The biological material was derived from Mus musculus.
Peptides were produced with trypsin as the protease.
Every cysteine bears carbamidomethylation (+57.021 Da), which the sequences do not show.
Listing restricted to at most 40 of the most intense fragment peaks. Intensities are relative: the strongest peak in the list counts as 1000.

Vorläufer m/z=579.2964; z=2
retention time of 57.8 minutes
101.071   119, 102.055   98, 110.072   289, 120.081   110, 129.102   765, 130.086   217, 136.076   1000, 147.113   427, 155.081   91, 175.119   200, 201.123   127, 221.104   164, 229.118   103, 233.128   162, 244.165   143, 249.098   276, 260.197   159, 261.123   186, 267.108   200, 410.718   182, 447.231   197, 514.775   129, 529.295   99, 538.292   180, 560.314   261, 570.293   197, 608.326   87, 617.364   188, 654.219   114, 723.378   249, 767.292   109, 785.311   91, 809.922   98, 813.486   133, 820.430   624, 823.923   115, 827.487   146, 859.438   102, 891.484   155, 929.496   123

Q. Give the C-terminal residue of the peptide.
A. Lysine, i.e. K.

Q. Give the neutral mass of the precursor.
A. 1156.578 Da, calculated as (m/z − 1.00728) × 2.

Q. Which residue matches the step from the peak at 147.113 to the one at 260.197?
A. The residue matching the gap of 113.084 is leucine or isoleucine (L/I), residue mass 113.084.

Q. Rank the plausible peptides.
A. EHEEM(ox)LLLK
Confidence: very high, 99%

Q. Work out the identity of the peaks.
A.
102.055 a1
110.072 imm H
129.102 y1-H2O
130.086 y1-NH3
147.113 y1
249.098 b2-H2O
260.197 y2
267.108 b2
514.775 y8++
570.293 prec-H2O++
654.219 b5-H2O
785.311 b6
827.487 y7-CH4SO
891.484 y7
Probably co-isolated: SSYPYIASNR [z=2] - y1 175.119, y4 447.231, y5 560.314, y6 723.378, y7 820.430